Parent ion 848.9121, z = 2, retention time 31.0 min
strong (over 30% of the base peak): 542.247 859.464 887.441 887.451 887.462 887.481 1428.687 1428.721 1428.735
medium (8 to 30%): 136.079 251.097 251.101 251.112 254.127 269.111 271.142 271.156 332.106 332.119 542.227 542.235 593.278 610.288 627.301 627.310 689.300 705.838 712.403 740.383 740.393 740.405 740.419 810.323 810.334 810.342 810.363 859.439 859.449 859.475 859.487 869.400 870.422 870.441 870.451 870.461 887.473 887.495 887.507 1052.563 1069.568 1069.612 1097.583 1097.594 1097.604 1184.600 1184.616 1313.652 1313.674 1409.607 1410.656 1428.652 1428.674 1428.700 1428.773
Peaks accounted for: 269.111 y2+ +YS; 810.342 y7+; 627.310 b5+; 740.405 b6+ +I; 887.473 b7+ +F; 1097.604 b9+ +PL; 1184.616 b10+ +S; 1313.674 b11+ +E; 1428.721 b12+ +D; 251.101 y2-H2O+; 610.288 b5-NH3+; 870.451 b7-NH3+; 705.838 b12-H2O++; 712.403 a6+; 859.475 a7+; 1069.612 a9+
Call: QDLNRIFPLSEDYS
Posterior probability: 90%
Error: -0.5 ppm | Bonds covered: 7 of 13 | Protein: Serglycin (SRGN, P10124) | Measured neutral mass: 1695.810 Da | Stretches of unproven order: Q1-R5, P8-L9, Y13-S14

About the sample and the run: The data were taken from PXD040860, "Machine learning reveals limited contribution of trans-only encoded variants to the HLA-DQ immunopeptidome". The sample comes from Homo sapiens. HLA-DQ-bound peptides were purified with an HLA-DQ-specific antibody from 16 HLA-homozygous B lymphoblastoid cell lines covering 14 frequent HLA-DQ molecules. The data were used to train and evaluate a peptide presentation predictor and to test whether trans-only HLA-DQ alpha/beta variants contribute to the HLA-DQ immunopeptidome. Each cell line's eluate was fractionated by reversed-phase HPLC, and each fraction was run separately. Sample conditions: run type: fraction series; strain: IHW09084; material: HLA-homozygous B lymphoblastoid cells; medium: RPMI with 15% fetal bovine serum and sodium pyruvate; extract: HLA-DQ-bound peptides (SPVL3 antibody affinity eluate); fraction: RP-HPLC fraction 23. No protease was added before measurement. MS/MS acquired on TripleTOF 5600.